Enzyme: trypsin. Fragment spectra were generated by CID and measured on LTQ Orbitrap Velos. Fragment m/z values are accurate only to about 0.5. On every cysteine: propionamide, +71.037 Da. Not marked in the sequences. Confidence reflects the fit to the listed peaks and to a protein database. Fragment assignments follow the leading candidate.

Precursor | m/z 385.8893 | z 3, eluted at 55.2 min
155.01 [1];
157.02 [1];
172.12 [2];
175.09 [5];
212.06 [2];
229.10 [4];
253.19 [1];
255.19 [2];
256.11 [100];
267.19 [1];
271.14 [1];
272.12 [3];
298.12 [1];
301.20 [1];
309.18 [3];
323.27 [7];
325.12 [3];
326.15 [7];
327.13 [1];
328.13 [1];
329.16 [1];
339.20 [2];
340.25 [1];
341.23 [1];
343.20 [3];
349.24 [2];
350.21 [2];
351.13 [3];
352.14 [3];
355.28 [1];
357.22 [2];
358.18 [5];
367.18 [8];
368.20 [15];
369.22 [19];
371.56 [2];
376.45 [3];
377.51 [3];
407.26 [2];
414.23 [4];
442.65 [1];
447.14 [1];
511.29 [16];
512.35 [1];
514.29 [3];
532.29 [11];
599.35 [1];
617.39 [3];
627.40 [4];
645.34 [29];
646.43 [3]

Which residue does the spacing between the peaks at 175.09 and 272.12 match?
The spacing comes out at 97.03. That corresponds to proline (P), residue mass 97.05.

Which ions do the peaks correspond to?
{"y1+": 175.09, "y2+": 272.12, "y3+": 343.20, "y4+": 414.23, "y5+": 511.29, "y5++": 256.11, "b5+": 532.29, "b6+": 645.34, "b6++": 323.27, "y3-NH3+": 326.15, "b3-H2O+": 358.18, "b5-H2O+": 514.29, "y5+ iso1": 512.35, "b6+ iso1": 646.43}

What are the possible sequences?
FDLVGIPAAPR 0.99

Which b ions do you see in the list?
b5 and b6.

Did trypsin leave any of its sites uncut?
No site was missed.

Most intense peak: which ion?
You are looking at y5++ at m/z 256.11, which corresponds to the last 5 residues (PAAPR), charge 2+.